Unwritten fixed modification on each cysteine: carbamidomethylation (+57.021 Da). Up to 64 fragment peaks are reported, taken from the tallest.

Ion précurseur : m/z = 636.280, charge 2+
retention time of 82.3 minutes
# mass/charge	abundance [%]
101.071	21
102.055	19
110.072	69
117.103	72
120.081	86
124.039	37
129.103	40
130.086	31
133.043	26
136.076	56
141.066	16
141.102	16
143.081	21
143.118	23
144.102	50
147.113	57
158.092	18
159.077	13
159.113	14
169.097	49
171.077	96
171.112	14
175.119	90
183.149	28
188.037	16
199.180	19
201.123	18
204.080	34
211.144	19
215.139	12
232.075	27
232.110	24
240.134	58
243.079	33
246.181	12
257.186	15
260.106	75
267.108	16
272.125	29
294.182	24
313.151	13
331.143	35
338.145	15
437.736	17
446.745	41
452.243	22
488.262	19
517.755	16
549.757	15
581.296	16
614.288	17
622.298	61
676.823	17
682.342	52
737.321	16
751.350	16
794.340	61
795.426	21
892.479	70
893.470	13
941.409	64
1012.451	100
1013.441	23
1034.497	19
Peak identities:
  175.119 y1
  622.298 y5
  737.321 y6
  794.340 y7
  941.409 y8
  1012.451 y9
  260.106 b2
  331.143 b3
  158.092 y1-NH3
  232.110 a2
  120.081 imm F
  133.043 imm C(cam)
Candidate peptides: {"VCAFGDFNADR": 0.99}
Modified residues: only the fixed ones
Elemental formula: C54H78N16O18S
Calculated mass: 1270.5401 Da
Bonds covered: 6 of 10

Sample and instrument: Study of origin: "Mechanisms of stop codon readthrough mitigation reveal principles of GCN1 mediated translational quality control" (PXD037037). The study covers Caenorhabditis elegans and Homo sapiens. The proteins were cleaved with trypsin. Acquired on Q Exactive HF with HCD.